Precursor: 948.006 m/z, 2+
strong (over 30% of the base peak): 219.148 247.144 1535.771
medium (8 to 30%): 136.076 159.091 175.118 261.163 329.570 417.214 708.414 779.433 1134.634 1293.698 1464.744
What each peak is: y1 +R 175.12, y6 708.41, y7 +A 779.43, y11 1134.63, y15 1464.74, y16 +A 1535.77, b2 +VF 247.14, a2 219.15, immonium Y 136.08
Match: VFLAGDSAGANIASYLGIR
Conf.: 90%
PTMs: none; Molecular formula: C85H135N23O26; Calculated mass: 1893.9949 Da; Explained intensity: 77%; Cleavages seen: 7 of 18; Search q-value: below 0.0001; Protein: Alpha/beta hydrolase fold-3 domain-containing protein (LOC100800733, I1JEV6); Location: 234-252; Taxon: Glycine max; Neutral mass: 1893.997 Da

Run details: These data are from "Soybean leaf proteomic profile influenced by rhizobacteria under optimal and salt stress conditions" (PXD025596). The sample was taken from Glycine max. Conditions of this sample: material: leaf; setting: growth chamber, vermiculite; time: 28 days after planting. The peptides result from digestion with trypsin. The peptides were measured on Q Exactive HF.